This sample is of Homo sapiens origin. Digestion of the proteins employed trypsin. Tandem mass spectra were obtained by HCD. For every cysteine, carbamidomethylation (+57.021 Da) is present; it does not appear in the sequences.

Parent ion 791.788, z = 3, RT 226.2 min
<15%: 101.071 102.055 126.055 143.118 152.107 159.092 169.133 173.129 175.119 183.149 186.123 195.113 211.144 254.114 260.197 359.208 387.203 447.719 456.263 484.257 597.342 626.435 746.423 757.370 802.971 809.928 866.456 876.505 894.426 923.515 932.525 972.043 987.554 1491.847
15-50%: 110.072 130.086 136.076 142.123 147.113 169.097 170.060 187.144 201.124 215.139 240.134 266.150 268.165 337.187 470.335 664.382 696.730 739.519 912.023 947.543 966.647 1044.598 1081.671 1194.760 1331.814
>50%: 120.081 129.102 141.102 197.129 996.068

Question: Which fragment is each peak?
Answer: 110.072 imm. H; 120.081 imm. F; 129.102 y1-H2O; 130.086 y1-NH3; 141.102 AP-CO internal; 147.113 y1; 169.097 AP internal; 183.149 PL-CO internal; 187.144 y3++; 195.113 PP internal; 197.129 b2-H2O; 211.144 PL internal; 215.139 b2; 240.134 PAA internal; 260.197 y2; 266.150 APP internal; 268.165 b3-H2O; 337.187 APPA internal; 387.203 PAAF internal; 470.335 y4; 484.257 PPAAF internal; 597.342 PPAAFL internal; 626.435 y5; 696.730 y18+++; 739.519 y6; 746.423 y12++; 802.971 y13++; 876.505 y14++; 912.023 y15++; 947.543 y16++; 966.647 y8; 987.554 y17-NH3++; 996.068 y17++; 1044.598 y18++; 1081.671 y9; 1194.760 y10; 1331.814 y11; 1491.847 y12

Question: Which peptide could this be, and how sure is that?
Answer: LTAPPAAFLCHLDNLLRPLLK
How sure: 99%